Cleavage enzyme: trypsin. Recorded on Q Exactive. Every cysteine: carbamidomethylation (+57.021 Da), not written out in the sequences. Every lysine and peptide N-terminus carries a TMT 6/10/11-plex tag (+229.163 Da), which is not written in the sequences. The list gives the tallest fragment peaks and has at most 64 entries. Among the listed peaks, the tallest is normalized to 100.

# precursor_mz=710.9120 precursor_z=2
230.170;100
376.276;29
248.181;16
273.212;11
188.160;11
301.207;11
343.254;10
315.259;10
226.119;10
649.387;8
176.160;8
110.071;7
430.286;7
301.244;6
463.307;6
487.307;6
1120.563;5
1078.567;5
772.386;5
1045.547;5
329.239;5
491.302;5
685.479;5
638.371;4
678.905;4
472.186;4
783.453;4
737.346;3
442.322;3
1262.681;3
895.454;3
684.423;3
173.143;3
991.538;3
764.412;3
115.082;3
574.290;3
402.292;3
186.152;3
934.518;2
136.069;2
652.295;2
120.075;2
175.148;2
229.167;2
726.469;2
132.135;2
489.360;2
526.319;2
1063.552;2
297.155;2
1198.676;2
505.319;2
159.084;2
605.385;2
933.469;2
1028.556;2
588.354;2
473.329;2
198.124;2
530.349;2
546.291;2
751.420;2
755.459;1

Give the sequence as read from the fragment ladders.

Converting the precursor at m/z 710.9120 (2+) to neutral mass gives 1419.809 Da.

In the y series, reading runs from the C-terminus and begins at water plus a proton (19.018):
y1 376.276: +357.258 = K(+229.16)
y2 491.302: +115.026 = D
y3 638.371: +147.069 = F
y ion 934.518: +296.147 = an unassigned stretch
y ion 991.538: +57.020 = G
y ion 1078.567: +87.029 = S
From: last y ion; to: whole peptide (MH+); difference: 342.25 = L/I with the terminal +229.16

The b series is read from the N-terminus and starts from a proton (1.007):
b1 343.254: +342.247 = L/I with the terminal +229.16
b2 430.286: +87.032 = S
b3 487.307: +57.021 = G
b ion 783.453: +296.146 = an unassigned stretch
b ion 1045.547: +262.094 = a mass that would fit D + F, or M + M
What remains between the final b ion and the whole peptide (MH+, less water)? 357.26 = K(+229.16)

Together the steps give LSG{296.146}FDK, with each open stretch written as its mass. Mass does not tell L from I, so L stands for either.

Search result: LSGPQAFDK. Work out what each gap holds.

PQA weighs 296.148, for the gap of 296.146.
The peptide's calculated mass is 1419.813 Da.

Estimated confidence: 99%
Peak annotations: tag ion 230.17 | y1 376.28 | b1 343.25 | a1 315.26 | b2 430.29 | b3 487.31 | y8 1078.57 | b8 1045.55 | y2 491.30 | y3 638.37 | b6 783.45 | y7 991.54 | a2 402.29 | y6 934.52 | int PQA 297.16 | a6 755.46